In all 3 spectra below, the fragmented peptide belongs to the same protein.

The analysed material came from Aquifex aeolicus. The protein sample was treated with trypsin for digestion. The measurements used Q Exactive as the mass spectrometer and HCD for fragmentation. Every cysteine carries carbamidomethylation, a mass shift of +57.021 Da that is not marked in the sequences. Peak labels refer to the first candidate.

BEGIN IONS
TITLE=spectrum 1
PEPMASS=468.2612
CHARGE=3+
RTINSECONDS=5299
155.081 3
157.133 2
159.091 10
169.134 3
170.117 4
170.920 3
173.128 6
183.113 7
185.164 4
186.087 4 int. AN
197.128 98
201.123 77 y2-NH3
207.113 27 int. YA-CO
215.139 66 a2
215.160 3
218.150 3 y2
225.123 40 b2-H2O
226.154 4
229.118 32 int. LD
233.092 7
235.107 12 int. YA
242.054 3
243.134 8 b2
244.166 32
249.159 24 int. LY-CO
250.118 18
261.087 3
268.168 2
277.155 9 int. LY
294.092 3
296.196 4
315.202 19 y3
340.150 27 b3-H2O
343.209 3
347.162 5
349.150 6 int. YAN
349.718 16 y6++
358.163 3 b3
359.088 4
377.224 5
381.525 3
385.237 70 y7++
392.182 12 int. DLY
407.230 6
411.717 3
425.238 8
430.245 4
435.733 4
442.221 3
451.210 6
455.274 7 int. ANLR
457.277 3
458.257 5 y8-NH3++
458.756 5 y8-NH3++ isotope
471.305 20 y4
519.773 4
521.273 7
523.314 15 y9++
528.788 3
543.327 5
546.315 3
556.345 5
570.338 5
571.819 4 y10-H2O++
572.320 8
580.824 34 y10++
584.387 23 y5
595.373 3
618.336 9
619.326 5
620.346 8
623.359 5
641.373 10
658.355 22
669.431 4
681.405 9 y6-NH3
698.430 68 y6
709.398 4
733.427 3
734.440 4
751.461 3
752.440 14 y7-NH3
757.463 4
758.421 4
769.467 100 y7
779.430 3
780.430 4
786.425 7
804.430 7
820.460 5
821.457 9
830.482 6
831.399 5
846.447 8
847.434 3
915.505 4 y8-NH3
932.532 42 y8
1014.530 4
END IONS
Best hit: ELDLYANLRPAK (secure)
Likely interfering peptide: ISIVGIGM(ox)K (2+, m/z 467.28): y5 521.27, y6 620.35, y7 733.43, y8 820.46

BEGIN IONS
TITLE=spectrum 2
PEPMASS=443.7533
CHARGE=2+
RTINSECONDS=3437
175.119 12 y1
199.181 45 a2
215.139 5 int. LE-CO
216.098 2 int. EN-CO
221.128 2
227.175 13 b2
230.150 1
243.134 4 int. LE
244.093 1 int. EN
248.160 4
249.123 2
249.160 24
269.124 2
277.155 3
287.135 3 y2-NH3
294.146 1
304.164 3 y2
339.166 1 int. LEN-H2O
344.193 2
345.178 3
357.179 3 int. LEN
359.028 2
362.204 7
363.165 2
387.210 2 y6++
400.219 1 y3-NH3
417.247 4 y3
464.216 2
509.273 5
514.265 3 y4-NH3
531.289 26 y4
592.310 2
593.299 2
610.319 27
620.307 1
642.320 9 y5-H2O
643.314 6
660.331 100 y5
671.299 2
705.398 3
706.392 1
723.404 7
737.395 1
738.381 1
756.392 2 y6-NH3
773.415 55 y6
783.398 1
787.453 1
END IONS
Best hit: ILENLER (secure)

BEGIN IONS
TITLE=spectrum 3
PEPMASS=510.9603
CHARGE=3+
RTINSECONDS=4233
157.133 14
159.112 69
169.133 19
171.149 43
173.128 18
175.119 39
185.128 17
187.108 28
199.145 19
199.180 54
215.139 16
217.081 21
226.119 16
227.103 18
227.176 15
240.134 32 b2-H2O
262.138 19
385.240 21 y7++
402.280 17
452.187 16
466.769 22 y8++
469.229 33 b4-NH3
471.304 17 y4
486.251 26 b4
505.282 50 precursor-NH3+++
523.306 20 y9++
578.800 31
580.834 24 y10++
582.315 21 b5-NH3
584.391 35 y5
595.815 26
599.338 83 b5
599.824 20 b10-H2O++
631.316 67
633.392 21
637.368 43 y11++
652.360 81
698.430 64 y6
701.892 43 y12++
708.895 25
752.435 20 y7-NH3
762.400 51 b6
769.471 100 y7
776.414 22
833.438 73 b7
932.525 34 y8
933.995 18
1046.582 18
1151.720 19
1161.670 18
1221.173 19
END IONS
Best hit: KELDLYANLRPAK (secure)

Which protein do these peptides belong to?
3-isopropylmalate dehydrogenase (leuB, O66607).

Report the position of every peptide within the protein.
KELDLYANLRPAK (98-110), ELDLYANLRPAK (99-110), ILENLER (352-358).

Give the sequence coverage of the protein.
20 of 364 amino acid residues (5%).